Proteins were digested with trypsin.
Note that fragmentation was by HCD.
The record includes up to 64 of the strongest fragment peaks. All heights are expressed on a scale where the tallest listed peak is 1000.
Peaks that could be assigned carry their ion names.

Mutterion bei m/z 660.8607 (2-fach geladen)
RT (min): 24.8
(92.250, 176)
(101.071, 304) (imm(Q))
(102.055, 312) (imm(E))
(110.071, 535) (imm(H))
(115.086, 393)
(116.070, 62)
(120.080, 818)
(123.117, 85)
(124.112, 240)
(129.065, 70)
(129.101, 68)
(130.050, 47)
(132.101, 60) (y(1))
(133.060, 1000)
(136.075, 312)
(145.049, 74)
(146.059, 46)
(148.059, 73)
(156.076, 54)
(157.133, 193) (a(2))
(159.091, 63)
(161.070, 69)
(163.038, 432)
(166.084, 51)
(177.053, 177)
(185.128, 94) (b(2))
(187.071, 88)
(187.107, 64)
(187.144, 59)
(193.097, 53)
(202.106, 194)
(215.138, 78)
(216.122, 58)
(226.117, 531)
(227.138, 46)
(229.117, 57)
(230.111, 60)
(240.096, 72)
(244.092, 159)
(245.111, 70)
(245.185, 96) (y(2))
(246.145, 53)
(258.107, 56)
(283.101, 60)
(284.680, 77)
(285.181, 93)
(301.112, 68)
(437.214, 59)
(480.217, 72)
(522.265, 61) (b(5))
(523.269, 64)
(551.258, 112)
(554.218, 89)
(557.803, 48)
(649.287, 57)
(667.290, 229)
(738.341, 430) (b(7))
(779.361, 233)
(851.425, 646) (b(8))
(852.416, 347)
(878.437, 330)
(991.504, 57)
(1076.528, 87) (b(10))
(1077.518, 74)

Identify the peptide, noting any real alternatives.
AIAEHTDLPQIL (confident, 99%)

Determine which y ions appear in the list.
y1 and y2.

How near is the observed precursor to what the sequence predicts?
Calculated m/z 660.8615 implies an error of -1.3 ppm.

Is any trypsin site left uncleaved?
Zero missed sites.